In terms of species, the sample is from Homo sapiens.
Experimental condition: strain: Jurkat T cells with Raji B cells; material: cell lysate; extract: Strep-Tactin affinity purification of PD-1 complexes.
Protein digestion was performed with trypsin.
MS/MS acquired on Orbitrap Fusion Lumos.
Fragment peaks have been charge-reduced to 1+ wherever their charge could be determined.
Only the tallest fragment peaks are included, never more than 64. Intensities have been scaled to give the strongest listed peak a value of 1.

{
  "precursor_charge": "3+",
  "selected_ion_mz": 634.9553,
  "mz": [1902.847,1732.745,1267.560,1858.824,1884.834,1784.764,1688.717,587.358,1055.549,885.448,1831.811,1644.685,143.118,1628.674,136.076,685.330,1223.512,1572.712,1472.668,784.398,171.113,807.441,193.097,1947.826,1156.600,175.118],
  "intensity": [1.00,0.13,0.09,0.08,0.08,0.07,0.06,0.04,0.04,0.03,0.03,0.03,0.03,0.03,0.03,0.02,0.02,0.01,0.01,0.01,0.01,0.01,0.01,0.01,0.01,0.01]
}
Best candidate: AVC(cam)MLSNTTAIAEAWAR with a calcium ion in place of two protons (+37.947 Da); the site is not settled
How sure: 0.40
Measured neutral mass: 1901.844 Da
Annotation:
a2: 143.118
b2: 171.113
y1: 175.118
y14: 1572.712
y15: 1732.745
y16: 1831.811
parent: 1902.847